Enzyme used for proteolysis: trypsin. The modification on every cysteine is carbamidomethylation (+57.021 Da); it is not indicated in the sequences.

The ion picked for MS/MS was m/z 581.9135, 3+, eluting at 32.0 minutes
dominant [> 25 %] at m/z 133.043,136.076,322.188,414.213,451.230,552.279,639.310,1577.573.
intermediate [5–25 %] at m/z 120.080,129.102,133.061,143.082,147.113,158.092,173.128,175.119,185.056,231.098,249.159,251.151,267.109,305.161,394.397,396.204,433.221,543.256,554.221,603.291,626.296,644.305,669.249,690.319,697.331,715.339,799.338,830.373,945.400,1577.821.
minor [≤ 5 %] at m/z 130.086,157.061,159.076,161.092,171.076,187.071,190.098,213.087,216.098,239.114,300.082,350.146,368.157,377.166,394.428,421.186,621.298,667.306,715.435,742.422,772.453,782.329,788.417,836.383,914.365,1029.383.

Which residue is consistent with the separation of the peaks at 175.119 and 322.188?
Here the gap is 147.069, a match for phenylalanine (F) with its residue mass of 147.068.

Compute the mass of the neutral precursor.
1742.719 Da, where the mass equals 3 times (m/z − 1.00728).

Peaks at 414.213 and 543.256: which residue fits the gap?
The distance between the peaks is 129.043, which fits the residue mass of glutamate (E), 129.043.

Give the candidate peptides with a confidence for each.
1. YLHETADDCSTEFR [99%]

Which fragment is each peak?
175.12 -> y1; 322.19 -> y2; 451.23 -> y3; 552.28 -> y4; 639.31 -> y5; 799.34 -> y6; 914.37 -> y7; 1029.38 -> y8; 414.21 -> b3; 543.26 -> b4; 644.31 -> b5; 715.34 -> b6; 830.37 -> b7; 945.40 -> b8; 158.09 -> y1-NH3; 305.16 -> y2-NH3; 433.22 -> y3-H2O; 621.30 -> y5-H2O; 396.20 -> b3-H2O; 626.30 -> b5-H2O; 697.33 -> b6-H2O; 249.16 -> a2; 159.08 -> internal AD-CO; 187.07 -> internal AD; 213.09 -> internal ET-H2O; 231.10 -> internal ET; 239.11 -> internal HE-CO; 251.15 -> internal LH; 267.11 -> internal HE; 350.15 -> internal HET-H2O; 368.16 -> internal HET; 120.08 -> immonium F; 133.04 -> immonium C(cam); 136.08 -> immonium Y

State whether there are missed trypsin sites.
Count: 0.

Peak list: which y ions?
y1, y2, y3, y4, y5, y6, y7 and y8.

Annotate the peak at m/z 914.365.
You are looking at y7 at m/z 914.365, which corresponds to the last 7 residues (DCSTEFR), charge 1+.